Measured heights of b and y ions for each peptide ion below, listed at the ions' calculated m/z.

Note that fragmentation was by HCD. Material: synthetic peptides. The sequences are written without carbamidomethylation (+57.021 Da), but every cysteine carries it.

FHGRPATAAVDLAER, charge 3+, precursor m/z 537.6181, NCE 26
m/z:175.119; ab:5; ann:y1+
m/z:285.135; ab:32; ann:b2+
m/z:304.162; ab:2; ann:y2+
m/z:333.677; ab:2; ann:b6++
m/z:351.693; ab:3; ann:y6++
m/z:375.199; ab:10; ann:y3+
m/z:384.201; ab:6; ann:b7++
m/z:419.720; ab:17; ann:b8++
m/z:455.238; ab:37; ann:b9++
m/z:488.283; ab:17; ann:y4+
m/z:498.257; ab:1; ann:b4+
m/z:504.772; ab:12; ann:b10++
m/z:557.299; ab:1; ann:y11++
m/z:562.286; ab:18; ann:b11++
m/z:603.310; ab:35; ann:y5+
m/z:618.828; ab:3; ann:b12++
m/z:654.346; ab:1; ann:b13++
m/z:663.860; ab:100; ann:y13++
m/z:666.347; ab:1; ann:b6+
m/z:702.378; ab:15; ann:y6+
m/z:718.868; ab:1; ann:b14++
m/z:732.389; ab:9; ann:y14++
m/z:767.395; ab:1; ann:b7+
m/z:773.415; ab:8; ann:y7+
m/z:838.432; ab:4; ann:b8+
m/z:844.452; ab:3; ann:y8+
m/z:909.469; ab:8; ann:b9+

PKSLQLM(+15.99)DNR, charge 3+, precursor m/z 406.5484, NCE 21
m/z:226.155; ab:12; ann:b2+
m/z:276.116; ab:15; ann:y4++
m/z:277.668; ab:12; ann:b5++
m/z:289.162; ab:48; ann:y2+
m/z:313.187; ab:6; ann:b3+
m/z:332.658; ab:42; ann:y5++
m/z:334.211; ab:24; ann:b6++
m/z:396.687; ab:9; ann:y6++
m/z:404.189; ab:88; ann:y3+
m/z:407.728; ab:12; ann:b7++
m/z:426.271; ab:4; ann:b4+
m/z:465.242; ab:28; ann:b8++
m/z:496.745; ab:6; ann:y8++
m/z:551.224; ab:100; ann:y4+
m/z:554.330; ab:25; ann:b5+
m/z:560.793; ab:28; ann:y9++
m/z:664.308; ab:58; ann:y5+
m/z:667.414; ab:15; ann:b6+
m/z:792.367; ab:3; ann:y6+

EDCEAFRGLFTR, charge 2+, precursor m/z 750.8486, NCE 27
m/z:175.119; ab:9; ann:y1+
m/z:276.167; ab:2; ann:y2+
m/z:405.107; ab:2; ann:b3+
m/z:423.235; ab:3; ann:y3+
m/z:484.277; ab:10; ann:y8++
m/z:534.150; ab:1; ann:b4+
m/z:548.799; ab:1; ann:y9++
m/z:593.341; ab:9; ann:y5+
m/z:628.814; ab:100; ann:y10++
m/z:686.327; ab:14; ann:y11++
m/z:908.357; ab:3; ann:b7+
m/z:1078.462; ab:2; ann:b9+
m/z:1225.531; ab:2; ann:b10+
m/z:1326.578; ab:4; ann:b11+

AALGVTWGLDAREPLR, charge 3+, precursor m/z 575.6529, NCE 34
m/z:143.081; ab:10; ann:b2+
m/z:175.119; ab:12; ann:y1+
m/z:256.166; ab:4; ann:b3+
m/z:313.187; ab:7; ann:b4+
m/z:371.222; ab:31; ann:y6++
m/z:385.256; ab:11; ann:y3+
m/z:412.255; ab:1; ann:b5+
m/z:428.735; ab:2; ann:y7++
m/z:485.277; ab:1; ann:y8++
m/z:513.788; ab:15; ann:y9++
m/z:514.298; ab:9; ann:y4+
m/z:606.828; ab:28; ann:y10++
m/z:657.352; ab:75; ann:y11++
m/z:706.886; ab:20; ann:y12++
m/z:735.397; ab:100; ann:y13++
m/z:741.437; ab:5; ann:y6+
m/z:791.939; ab:29; ann:y14++
m/z:827.457; ab:3; ann:y15++

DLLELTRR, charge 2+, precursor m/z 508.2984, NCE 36
m/z:175.119; ab:59; ann:y1+
m/z:229.118; ab:56; ann:b2+
m/z:273.180; ab:22; ann:y4++
m/z:331.220; ab:3; ann:y2+
m/z:337.701; ab:9; ann:y5++
m/z:342.202; ab:14; ann:b3+
m/z:394.243; ab:33; ann:y6++
m/z:432.268; ab:9; ann:y3+
m/z:450.785; ab:100; ann:y7++
m/z:471.245; ab:8; ann:b4+
m/z:545.352; ab:13; ann:y4+
m/z:584.329; ab:1; ann:b5+
m/z:674.394; ab:19; ann:y5+
m/z:787.478; ab:10; ann:y6+
m/z:841.478; ab:8; ann:b7+

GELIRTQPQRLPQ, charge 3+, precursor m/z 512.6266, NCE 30
m/z:147.076; ab:5; ann:y1+
m/z:187.071; ab:26; ann:b2+
m/z:244.129; ab:6; ann:y2+
m/z:300.155; ab:6; ann:b3+
m/z:369.716; ab:12; ann:y6++
m/z:513.314; ab:4; ann:y4+
m/z:562.320; ab:14; ann:y9++
m/z:569.341; ab:2; ann:b5+
m/z:590.333; ab:5; ann:b10++
m/z:618.862; ab:47; ann:y10++
m/z:641.373; ab:3; ann:y5+
m/z:646.875; ab:6; ann:b11++
m/z:670.388; ab:2; ann:b6+
m/z:675.404; ab:100; ann:y11++
m/z:738.426; ab:22; ann:y6+
m/z:798.447; ab:6; ann:b7+
m/z:967.532; ab:1; ann:y8+

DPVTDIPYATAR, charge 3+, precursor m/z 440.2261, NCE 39
m/z:175.119; ab:100; ann:y1+
m/z:213.087; ab:51; ann:b2+
m/z:246.156; ab:20; ann:y2+
m/z:312.155; ab:58; ann:b3+
m/z:339.682; ab:4; ann:y6++
m/z:347.204; ab:11; ann:y3+
m/z:413.203; ab:46; ann:b4+
m/z:418.241; ab:48; ann:y4+
m/z:528.230; ab:53; ann:b5+
m/z:581.304; ab:46; ann:y5+
m/z:641.314; ab:18; ann:b6+
m/z:678.357; ab:18; ann:y6+